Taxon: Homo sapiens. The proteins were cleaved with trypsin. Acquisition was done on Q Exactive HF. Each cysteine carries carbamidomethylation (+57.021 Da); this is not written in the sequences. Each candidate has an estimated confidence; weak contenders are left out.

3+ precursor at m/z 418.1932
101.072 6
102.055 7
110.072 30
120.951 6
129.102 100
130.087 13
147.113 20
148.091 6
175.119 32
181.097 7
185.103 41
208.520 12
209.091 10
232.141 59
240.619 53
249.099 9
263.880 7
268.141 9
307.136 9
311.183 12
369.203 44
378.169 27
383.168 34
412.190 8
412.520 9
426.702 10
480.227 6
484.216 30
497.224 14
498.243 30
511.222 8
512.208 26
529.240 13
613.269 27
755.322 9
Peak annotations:
ion	m/z
y(2)	232.141
y(4)-H2O 2+	240.619
y(3)	369.203
y(3) 2+	185.103
b(3)	383.168
y(1)	175.119
y(4)	498.243
imm. H	110.072
y(8)-H2O 2+	484.216
y(5)	613.269
b(6) 2+	378.169
b(4)	512.208
y(7)-H2O 2+	426.702
b(2)	268.141
precursor-NH3 3+	412.520
b(6)	755.322
y(5) 2+	307.136
precursor-H2O 3+	412.190
b(8) 2+	511.222
imm. E	102.055
y(4)-H2O	480.227
imm. Q	101.072
Call: [-17.0265]-QRDEKDEHGR - 99%
Chemical formula: C49H77N19O20 | Precursor mass error: -1.2 ppm | Intensity explained: 69% | Bond coverage: 8 of 9 | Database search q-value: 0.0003 | Species: Homo sapiens | Stretches of unproven order: Q1-R2